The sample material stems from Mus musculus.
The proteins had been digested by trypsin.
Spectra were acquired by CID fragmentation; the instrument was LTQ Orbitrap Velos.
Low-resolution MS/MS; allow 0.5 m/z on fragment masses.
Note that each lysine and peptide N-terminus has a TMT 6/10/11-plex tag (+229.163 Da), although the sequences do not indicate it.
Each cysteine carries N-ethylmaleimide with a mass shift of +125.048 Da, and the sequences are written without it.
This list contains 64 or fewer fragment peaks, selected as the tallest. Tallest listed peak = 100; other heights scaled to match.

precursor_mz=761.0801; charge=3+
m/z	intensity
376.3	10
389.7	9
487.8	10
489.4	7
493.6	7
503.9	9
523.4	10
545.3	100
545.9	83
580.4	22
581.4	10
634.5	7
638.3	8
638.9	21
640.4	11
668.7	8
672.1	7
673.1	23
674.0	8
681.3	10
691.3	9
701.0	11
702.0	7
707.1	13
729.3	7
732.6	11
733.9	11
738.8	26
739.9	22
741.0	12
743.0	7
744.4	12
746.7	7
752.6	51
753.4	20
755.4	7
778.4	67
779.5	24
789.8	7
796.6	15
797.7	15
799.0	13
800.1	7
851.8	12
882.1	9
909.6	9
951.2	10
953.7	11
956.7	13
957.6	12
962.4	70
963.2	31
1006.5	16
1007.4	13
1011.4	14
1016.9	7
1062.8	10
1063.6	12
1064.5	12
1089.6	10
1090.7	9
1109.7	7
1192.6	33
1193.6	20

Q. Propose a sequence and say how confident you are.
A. RTIQFVDWCPTGFK
Match confidence: 99%
Close rivals: n/a

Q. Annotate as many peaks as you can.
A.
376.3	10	y1
389.7	9	y5^2+
487.8	10	b6^2+
489.4	7	n/a
493.6	7	n/a
503.9	9	y6^2+
523.4	10	y2
545.3	100	b7^2+
545.9	83	n/a
580.4	22	y3
581.4	10	y3 isotope
634.5	7	n/a
638.3	8	b8^2+
638.9	21	n/a
640.4	11	n/a
668.7	8	n/a
672.1	7	n/a
673.1	23	n/a
674.0	8	n/a
681.3	10	y4
691.3	9	n/a
701.0	11	n/a
702.0	7	n/a
707.1	13	n/a
729.3	7	n/a
732.6	11	n/a
733.9	11	n/a
738.8	26	n/a
739.9	22	n/a
741.0	12	n/a
743.0	7	n/a
744.4	12	n/a
746.7	7	n/a
752.6	51	b9^2+
753.4	20	n/a
755.4	7	n/a
778.4	67	y5
779.5	24	y5 isotope
789.8	7	n/a
796.6	15	n/a
797.7	15	n/a
799.0	13	n/a
800.1	7	n/a
851.8	12	b11^2+
882.1	9	n/a
909.6	9	n/a
951.2	10	n/a
953.7	11	b13^2+
956.7	13	n/a
957.6	12	n/a
962.4	70	n/a
963.2	31	n/a
1006.5	16	y6
1007.4	13	y6 isotope
1011.4	14	n/a
1016.9	7	n/a
1062.8	10	n/a
1063.6	12	n/a
1064.5	12	n/a
1089.6	10	b7
1090.7	9	b7 isotope
1109.7	7	n/a
1192.6	33	y7
1193.6	20	y7 isotope

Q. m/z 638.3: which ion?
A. Ion: b8^2+. m/z: 638.3. Corresponds to the first 8 residues (RTIQFVDW), charge 2+.

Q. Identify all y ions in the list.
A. y1, y2, y3, y4, y5, y6 and y7.

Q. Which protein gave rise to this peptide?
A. Tubulin alpha-1A chain (Tuba1a, P68369), residues 339 to 352; number of other genes with the same peptide: 4.